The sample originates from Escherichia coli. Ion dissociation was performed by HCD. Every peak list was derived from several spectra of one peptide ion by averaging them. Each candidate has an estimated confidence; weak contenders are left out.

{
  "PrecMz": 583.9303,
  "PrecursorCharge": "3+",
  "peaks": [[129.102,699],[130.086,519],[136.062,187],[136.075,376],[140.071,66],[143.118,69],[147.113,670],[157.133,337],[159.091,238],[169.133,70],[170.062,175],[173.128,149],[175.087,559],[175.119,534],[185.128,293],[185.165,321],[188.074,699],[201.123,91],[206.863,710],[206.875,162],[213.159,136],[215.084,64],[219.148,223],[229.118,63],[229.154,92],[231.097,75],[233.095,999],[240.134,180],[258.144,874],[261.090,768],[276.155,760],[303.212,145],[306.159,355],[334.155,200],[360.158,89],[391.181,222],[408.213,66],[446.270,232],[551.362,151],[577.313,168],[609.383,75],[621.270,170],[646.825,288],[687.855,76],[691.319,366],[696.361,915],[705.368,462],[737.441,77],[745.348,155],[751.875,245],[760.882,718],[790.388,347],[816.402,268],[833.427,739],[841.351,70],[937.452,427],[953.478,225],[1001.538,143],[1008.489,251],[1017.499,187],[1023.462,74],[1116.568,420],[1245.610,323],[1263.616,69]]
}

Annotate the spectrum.
147.113	y1 +K
276.155	y2 +E
391.181	y3 +D
621.270	y5 +TE
841.351	y7 +GY
745.348	y12++
261.090	b2 +ME
360.158	b3 +V
129.102	y1-H2O
130.086	y1-NH3
258.144	y2-H2O
1023.462	y9-H3PO4
646.825	y11-H3PO4++
696.361	y12-H3PO4++
760.882	y13-H3PO4++
233.095	a2
185.165	internal VI-CO
201.123	internal EV-CO
213.159	internal VI
229.118	internal EV
231.097	internal TE
136.075	immonium Y

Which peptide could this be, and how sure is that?
  MEVIRLS[Phospho]GYTEDEK, near certain, 98%

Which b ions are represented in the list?
b2 and b3.

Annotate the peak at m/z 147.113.
m/z 147.113 is assigned as y1, that is, the last residue (K), charge 1+.

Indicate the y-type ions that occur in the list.
y1, y2, y3, y5, y7 and y12.